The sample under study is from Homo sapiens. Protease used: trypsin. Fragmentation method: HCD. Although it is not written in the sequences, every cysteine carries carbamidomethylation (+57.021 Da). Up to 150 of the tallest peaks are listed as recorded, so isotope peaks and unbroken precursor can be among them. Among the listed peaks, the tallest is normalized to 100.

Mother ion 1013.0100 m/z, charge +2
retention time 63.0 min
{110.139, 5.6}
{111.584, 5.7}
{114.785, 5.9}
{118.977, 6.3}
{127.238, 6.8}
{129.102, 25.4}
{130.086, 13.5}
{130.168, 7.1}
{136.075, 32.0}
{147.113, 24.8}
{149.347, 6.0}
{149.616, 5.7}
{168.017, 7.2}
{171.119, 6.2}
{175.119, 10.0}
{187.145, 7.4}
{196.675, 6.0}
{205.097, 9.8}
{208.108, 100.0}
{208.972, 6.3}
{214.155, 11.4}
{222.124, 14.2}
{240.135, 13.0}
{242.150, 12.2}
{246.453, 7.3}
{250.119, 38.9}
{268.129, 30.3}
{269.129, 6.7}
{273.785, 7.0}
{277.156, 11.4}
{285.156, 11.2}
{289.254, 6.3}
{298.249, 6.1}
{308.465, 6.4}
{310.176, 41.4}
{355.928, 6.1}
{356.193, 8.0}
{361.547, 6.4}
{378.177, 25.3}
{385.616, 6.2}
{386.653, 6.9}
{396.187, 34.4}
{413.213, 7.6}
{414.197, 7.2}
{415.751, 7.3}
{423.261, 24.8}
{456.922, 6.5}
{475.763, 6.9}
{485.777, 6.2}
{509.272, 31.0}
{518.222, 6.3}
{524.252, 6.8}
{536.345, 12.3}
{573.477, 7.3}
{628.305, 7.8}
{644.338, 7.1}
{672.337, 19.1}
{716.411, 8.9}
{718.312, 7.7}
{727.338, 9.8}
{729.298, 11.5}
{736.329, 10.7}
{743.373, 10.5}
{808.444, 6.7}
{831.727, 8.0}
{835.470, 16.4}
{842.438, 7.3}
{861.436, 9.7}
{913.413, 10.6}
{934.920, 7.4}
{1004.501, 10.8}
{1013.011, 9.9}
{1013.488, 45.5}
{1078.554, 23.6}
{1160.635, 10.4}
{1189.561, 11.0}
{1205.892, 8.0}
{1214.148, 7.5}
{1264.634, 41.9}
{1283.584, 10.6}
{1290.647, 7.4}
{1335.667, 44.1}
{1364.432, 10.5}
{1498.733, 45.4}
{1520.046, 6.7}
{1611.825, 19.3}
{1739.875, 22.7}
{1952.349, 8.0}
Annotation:
147.113 y1 +K
310.176 y2 +Y
423.261 y3 +I
536.345 y4 +I
835.470 y7 +GNQ
1078.554 y9 +NE
1264.634 y10 +W
1335.667 y11 +A
1498.733 y12 +Y
1611.825 y13 +L
1739.875 y14 +Q
414.197 b3 +[Acetyl]-DKQ
129.102 y1-H2O
130.086 y1-NH3
861.436 y14-H2O++
268.129 b2-H2O
396.187 b3-H2O
509.272 b4-H2O
672.337 b5-H2O
743.373 b6-H2O
736.329 b12-H2O++
1004.501 precursor-NH3++
1013.011 precursor++
214.155 int QL-CO
242.150 int QL
277.156 int LY
356.193 int NQI
413.213 int GNQI
136.075 imm Y
269.129 b2-H2O isotope
Top candidate: [Acetyl]-DKQLYAWNEGNQIIYK (near certain)
Modifications: acetylation on the N-terminus
Calculated monoisotopic mass: 2024.0003 Da
From protein: Olfactomedin-like protein 1 (OLFML1, Q6UWY5)
Protein positions: 377-392
Taxon: Homo sapiens
Precursor neutral mass: 2024.005 Da